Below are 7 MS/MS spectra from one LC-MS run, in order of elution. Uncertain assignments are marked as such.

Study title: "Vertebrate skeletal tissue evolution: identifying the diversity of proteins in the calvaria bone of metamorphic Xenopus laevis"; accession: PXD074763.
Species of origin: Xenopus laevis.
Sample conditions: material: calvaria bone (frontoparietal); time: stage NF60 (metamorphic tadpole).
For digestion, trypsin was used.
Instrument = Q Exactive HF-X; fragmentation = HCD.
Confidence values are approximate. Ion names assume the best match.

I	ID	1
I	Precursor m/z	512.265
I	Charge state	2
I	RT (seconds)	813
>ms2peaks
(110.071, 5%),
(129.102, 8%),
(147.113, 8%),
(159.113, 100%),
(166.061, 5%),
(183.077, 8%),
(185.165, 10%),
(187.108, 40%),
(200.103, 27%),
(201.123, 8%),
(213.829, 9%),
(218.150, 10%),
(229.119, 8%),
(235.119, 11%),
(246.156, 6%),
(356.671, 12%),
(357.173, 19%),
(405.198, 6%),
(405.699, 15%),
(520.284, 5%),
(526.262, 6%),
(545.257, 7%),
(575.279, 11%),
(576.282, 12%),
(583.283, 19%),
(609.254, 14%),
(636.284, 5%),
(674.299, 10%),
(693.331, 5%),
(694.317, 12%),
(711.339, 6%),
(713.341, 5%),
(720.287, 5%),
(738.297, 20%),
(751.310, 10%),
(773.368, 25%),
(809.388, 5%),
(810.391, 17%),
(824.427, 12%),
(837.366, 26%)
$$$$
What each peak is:
147.113 → y1 +K
526.262 → y5
583.283 → y6 +G
711.339 → y7 +Q
824.427 → y8 +I
200.103 → b2 +AQ
129.102 → y1-H2O
694.317 → y7-NH3
183.077 → b2-NH3
ID: AQIQGPAN(-17.03)NK - 0.35; alternatively AQIQGPANN(-17.03)K - 0.35
Localization is not certain.
Neutral mass: 1022.515 Da

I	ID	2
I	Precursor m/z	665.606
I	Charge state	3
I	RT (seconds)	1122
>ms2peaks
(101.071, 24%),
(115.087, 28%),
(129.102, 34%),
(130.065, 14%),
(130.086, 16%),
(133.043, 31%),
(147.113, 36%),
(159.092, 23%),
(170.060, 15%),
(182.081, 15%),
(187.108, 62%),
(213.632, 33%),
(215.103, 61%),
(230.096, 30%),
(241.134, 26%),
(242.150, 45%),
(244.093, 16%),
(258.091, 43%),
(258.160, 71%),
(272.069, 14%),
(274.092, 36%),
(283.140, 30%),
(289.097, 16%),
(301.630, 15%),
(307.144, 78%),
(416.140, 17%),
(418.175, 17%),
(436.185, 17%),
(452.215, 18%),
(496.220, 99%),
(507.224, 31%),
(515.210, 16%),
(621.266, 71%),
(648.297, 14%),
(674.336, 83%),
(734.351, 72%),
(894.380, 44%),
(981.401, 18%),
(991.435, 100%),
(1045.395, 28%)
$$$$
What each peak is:
147.113 → y1 +K
307.144 → y2 +C(+57.02)
436.185 → y3 +E
507.224 → y4 +A
621.266 → y5 +N
734.351 → y6 +I
894.380 → y7 +C(+57.02)
991.435 → y8 +P
496.220 → y8 2+
215.103 → b2 +VD
515.210 → b5 +GDQ
129.102 → y1-H2O
130.086 → y1-NH3
418.175 → y3-H2O
187.108 → a2
230.096 → int(PC(+57.02)-CO)
244.093 → int(DQ)
258.091 → int(PC(+57.02))
289.097 → int(QC(+57.02))
416.140 → int(DGDQ)
101.071 → imm. Q
133.043 → imm. C(cam)
ID: VDGDQC(+57.02)QSNPC(+57.02)INAEC(+57.02)K - 0.99
Formula: C76H123N25O32S3; Calculated mass: 1993.7928 Da; Neutral mass: 1993.796 Da; Termini: one end was not made by the enzyme

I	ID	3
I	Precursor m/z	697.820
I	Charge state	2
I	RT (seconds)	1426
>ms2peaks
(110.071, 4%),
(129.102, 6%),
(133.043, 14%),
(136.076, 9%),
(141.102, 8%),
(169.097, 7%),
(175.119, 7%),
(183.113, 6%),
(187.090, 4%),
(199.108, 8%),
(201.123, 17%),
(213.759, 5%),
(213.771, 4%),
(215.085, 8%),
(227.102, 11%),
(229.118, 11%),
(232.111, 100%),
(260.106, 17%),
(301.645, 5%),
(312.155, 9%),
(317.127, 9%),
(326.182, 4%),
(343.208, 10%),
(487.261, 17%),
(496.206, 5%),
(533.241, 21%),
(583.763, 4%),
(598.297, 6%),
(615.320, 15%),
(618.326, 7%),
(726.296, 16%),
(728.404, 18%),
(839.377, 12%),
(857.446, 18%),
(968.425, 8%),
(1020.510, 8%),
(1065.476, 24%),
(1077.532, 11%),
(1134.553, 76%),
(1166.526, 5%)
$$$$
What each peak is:
496.206 → y4
726.296 → y6 +TE
839.377 → y7 +I
968.425 → y8 +E
1065.476 → y9 +P
533.241 → y9 2+
1166.526 → y10 +T
583.763 → y10 2+
229.118 → b2 +EV
129.102 → y1-H2O
312.155 → b3-H2O
201.123 → a2
ID: EVTPEITEM(+31.99)ADK - 0.85
Formula: C57H95N13O25S; Calculated mass: 1393.6283 Da; Protein match: Fetuin-B (hrg.L, A0A1L8G9Z5); Neutral mass: 1393.625 Da

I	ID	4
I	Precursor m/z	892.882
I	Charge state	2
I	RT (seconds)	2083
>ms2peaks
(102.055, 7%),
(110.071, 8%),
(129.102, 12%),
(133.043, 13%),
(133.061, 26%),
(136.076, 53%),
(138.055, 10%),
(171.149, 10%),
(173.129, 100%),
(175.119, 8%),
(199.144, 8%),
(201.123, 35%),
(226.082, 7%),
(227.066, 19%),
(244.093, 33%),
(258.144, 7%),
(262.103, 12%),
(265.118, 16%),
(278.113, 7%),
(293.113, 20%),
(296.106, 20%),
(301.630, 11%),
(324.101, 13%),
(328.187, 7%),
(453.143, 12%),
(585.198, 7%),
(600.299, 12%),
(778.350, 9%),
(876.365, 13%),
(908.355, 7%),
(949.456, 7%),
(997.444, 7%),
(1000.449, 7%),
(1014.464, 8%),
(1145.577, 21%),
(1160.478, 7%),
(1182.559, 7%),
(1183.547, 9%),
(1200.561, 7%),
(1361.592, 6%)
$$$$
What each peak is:
133.061 → y1 +N
262.103 → y2 +E
585.198 → y4 +C(+57.02)Y
908.355 → y7 +HSV
201.123 → b2 +SL
258.144 → b3 +G
1014.464 → b9
1200.561 → b11 +SV
244.093 → y2-H2O
997.444 → b9-NH3
1182.559 → b11-H2O
1183.547 → b11-NH3
173.129 → a2
265.118 → int(YE-CO)
278.113 → int(YN)
293.113 → int(YE)
296.106 → int(C(+57.02)Y-CO)
324.101 → int(C(+57.02)Y)
453.143 → int(C(+57.02)YE)
102.055 → imm. E
110.071 → imm. H
133.043 → imm. C(cam)
136.076 → imm. Y
ID: SLGNN(+0.98)YNLHSVC(+57.02)YEN - 0.35; alternatively SLGN(+0.98)NYNLHSVC(+57.02)YEN - 0.30; alternatively SLGNNYN(+0.98)LHSVC(+57.02)YEN - 0.25
Localization is not certain.
Protein match: Pentraxin family member (MGC107876.L, Q4KLA3); Neutral mass: 1783.749 Da

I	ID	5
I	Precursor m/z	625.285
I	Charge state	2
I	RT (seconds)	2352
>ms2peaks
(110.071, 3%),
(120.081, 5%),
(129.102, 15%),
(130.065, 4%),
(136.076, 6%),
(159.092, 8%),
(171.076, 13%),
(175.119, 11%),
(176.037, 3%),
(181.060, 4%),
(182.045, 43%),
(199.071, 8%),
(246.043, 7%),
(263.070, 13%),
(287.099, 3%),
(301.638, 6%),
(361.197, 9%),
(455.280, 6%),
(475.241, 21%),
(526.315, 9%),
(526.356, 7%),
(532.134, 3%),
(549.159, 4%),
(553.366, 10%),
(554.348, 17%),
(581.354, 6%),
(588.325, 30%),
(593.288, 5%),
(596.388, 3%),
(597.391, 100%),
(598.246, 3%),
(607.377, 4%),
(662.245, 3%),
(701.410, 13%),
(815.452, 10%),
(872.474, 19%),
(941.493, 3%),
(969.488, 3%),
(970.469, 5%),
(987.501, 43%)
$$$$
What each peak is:
175.119 → y1 +R
361.197 → y2 +W
475.241 → y3 +N
588.325 → y4 +I
701.410 → y5 +I
815.452 → y6 +N
872.474 → y7 +G
987.501 → y8 +N(+0.98)
263.070 → b2 +DM(+15.99)
549.159 → b5 +N(+0.98)GN
662.245 → b6 +I
970.469 → y8-NH3
199.071 → b2-CH4SO
532.134 → b5-NH3
598.246 → b6-CH4SO
593.288 → precursor-CH4SO 2+
287.099 → int(N(+0.98)GN)
159.092 → imm. W
ID: DM(+15.99)N(+0.98)GNIINWR - 0.99
Formula: C52H80N16O18S; Calculated mass: 1248.5557 Da; Neutral mass: 1248.555 Da

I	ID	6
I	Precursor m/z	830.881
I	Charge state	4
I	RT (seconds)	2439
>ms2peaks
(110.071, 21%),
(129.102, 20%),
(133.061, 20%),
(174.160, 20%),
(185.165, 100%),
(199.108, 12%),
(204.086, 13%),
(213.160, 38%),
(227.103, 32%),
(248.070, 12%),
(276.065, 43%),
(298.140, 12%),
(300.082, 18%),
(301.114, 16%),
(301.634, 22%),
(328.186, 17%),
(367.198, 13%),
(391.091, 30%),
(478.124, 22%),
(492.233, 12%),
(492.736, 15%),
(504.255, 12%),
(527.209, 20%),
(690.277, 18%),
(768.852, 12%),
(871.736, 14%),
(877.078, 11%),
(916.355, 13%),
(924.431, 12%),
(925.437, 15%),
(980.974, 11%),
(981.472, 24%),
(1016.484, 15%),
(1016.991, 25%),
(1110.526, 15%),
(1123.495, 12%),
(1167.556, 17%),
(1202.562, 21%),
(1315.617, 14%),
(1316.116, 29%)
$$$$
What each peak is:
367.198 → y3 +GYK
504.255 → y4 +H
1123.495 → y9
768.852 → y12 2+ +HYI
925.437 → y15 2+ +EAL
1110.526 → y19 2+
1167.556 → y20 2+ +N
1316.116 → y23 2+ +PEA
213.160 → b2 +IV
328.186 → b3 +D
690.277 → b6 +C(+57.02)DS
916.355 → b8 +PE
129.102 → y1-H2O
185.165 → a2
199.108 → int(PE-CO)
227.103 → int(PE)
248.070 → int(DC(+57.02)-CO)
276.065 → int(DC(+57.02))
298.140 → int(PEA)
301.114 → int(AND)
391.091 → int(DC(+57.02)D)
478.124 → int(DC(+57.02)DS)
527.209 → int(PEAND)
110.071 → imm. H
ID: IVDC(+57.02)DSPEANDAALEALHYINTNH(+15.99)HHGYK - 0.20; alternatively IVDC(+57.02)DSPEANDAALEALHYINTNHH(+15.99)HGYK - 0.20
Localization is not certain.
Neutral mass: 3319.495 Da

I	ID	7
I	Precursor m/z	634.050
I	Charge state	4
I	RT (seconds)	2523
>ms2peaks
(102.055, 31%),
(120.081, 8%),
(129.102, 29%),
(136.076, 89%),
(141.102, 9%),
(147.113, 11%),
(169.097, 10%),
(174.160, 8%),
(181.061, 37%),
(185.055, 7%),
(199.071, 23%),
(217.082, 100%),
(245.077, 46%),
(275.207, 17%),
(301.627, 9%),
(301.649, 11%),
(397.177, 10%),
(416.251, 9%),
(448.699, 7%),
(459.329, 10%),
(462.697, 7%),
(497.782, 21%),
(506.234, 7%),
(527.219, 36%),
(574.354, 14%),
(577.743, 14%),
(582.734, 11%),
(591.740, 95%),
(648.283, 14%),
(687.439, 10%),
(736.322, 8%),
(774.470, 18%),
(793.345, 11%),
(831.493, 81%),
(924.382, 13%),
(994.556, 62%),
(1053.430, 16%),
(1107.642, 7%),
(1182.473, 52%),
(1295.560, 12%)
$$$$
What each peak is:
147.113 → y1 +K
275.207 → y2 +K
459.329 → y4 +AI
574.354 → y5 +D
687.439 → y6 +L
774.470 → y7 +S
831.493 → y8 +G
416.251 → y8 2+
994.556 → y9 +Y
497.782 → y9 2+
1107.642 → y10 +I
245.077 → b2 +DE
129.102 → y1-H2O
217.082 → a2
141.102 → int(PA-CO)
169.097 → int(PA)
506.234 → int(PAAEH)
102.055 → imm. E
136.076 → imm. Y
ID: DEPAAEHTEGMEEIYGSLDAIKK - 0.90
Formula: C108H169N27O41S; Calculated mass: 2532.1690 Da; Neutral mass: 2532.171 Da; Termini: one end was not made by the enzyme